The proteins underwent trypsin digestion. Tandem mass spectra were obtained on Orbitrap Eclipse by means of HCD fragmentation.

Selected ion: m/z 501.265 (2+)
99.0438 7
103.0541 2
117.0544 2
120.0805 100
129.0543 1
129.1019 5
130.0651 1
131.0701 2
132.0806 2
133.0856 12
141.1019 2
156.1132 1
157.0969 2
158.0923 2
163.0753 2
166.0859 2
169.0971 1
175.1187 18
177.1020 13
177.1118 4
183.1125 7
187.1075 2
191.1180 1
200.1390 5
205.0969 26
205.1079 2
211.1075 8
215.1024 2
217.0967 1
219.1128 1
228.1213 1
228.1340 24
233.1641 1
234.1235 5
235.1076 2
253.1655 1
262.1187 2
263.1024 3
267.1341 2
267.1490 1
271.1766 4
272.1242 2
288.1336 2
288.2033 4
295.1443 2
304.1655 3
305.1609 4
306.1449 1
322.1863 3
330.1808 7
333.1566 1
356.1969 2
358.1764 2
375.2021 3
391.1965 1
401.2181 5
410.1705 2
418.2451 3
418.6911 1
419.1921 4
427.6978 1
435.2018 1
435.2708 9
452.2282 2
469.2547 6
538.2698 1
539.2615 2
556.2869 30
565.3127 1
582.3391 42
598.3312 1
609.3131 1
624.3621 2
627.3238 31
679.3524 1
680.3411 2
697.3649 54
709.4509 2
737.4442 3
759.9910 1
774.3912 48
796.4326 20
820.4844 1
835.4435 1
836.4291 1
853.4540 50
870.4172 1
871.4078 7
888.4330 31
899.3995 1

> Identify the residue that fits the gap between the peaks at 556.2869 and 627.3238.
Gap 71.0369: alanine (A), residue mass 71.0371.

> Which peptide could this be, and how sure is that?
1) INFASFFR - very high, 99%

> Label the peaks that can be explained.
120.0805 (imm F); 158.0923 (y1-NH3+); 175.1187 (y1+); 191.1180 (FA-CO internal); 200.1390 (a2+); 211.1075 (b2-NH3+); 217.0967 (SF-H2O internal); 219.1128 (FA internal); 228.1340 (b2+); 234.1235 (NF-CO internal); 235.1076 (SF internal); 262.1187 (NF internal); 267.1490 (FF-CO internal); 288.1336 (FAS-H2O internal); 295.1443 (FF internal); 305.1609 (y2-NH3+); 306.1449 (FAS internal); 322.1863 (y2+); 333.1566 (NFA internal); 358.1764 (b3-NH3+); 375.2021 (b3+); 452.2282 (y3-NH3+); 469.2547 (y3+); 539.2615 (y4-NH3+); 556.2869 (y4+); 609.3131 (y5-H2O+); 627.3238 (y5+); 680.3411 (b6+); 774.3912 (y6+); 870.4172 (y7-H2O+); 871.4078 (y7-NH3+); 888.4330 (y7+)
Likely also present: FGVDFFIR/2 at m/z 500.77, with 205.0969 (b2+); 288.2033 (y2+); 304.1655 (b3+); 419.1921 (b4+); 435.2708 (y3+); 582.3391 (y4+); 697.3649 (y5+); 796.4326 (y6+); 853.4540 (y7+)